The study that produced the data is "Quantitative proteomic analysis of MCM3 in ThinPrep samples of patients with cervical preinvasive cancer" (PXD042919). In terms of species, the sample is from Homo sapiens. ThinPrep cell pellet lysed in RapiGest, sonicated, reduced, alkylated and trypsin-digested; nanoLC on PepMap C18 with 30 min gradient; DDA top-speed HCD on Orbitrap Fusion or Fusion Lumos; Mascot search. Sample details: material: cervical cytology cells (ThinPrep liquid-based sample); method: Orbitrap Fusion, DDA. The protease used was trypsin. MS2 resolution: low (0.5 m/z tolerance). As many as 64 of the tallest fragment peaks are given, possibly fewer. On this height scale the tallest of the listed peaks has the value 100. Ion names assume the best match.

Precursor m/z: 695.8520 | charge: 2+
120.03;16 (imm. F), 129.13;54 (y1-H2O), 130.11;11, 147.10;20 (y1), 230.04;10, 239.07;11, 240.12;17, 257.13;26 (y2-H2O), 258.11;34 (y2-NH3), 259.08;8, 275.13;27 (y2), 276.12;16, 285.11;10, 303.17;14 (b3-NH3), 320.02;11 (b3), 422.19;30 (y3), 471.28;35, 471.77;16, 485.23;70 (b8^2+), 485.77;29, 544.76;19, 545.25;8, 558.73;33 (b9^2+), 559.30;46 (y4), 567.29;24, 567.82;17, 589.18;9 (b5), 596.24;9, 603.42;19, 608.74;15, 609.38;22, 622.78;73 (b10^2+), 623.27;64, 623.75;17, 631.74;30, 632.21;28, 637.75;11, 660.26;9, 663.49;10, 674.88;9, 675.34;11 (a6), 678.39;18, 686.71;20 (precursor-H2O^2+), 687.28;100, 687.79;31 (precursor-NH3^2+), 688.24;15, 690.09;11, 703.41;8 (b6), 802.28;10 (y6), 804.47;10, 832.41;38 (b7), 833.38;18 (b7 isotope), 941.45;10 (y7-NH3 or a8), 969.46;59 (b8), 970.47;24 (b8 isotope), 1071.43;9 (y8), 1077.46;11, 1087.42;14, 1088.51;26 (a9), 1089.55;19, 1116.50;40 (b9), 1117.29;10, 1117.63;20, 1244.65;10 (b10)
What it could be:
1. [Gln->pyro-Glu]-QAHLRNEHFQK (99%)
Modified residues: cyclisation to pyroglutamate on the N-terminus
Elemental formula: C61H91N21O17
Precursor error: -0.5 ppm
Intensity explained: 52%
Cleavages seen: 7 of 10
Protein match: Desmoplakin (DSP, P15924)
Residues: 1677-1687
Taxon: Homo sapiens
Measured neutral mass: 1389.689 Da